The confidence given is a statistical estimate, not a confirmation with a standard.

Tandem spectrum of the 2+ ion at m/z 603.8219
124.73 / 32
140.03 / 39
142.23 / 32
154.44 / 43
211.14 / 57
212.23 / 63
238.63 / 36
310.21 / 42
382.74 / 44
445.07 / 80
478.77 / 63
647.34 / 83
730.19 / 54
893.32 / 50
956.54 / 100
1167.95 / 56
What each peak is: y10 at 956.54; y10(2+) at 478.77; b6 at 647.34; internal PLV at 310.21
Candidate sequences:
1. SYPLVSGVDAAK: 0.60

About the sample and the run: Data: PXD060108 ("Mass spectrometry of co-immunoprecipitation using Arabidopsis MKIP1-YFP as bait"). The sample was taken from Arabidopsis thaliana. Sample details: strain: Col-0; extract: anti-YFP co-immunoprecipitate. The digestion used trypsin. The spectra were recorded on Q Exactive. Multiply charged fragments may be listed at their singly charged m/z, since the data were charge-deconvoluted.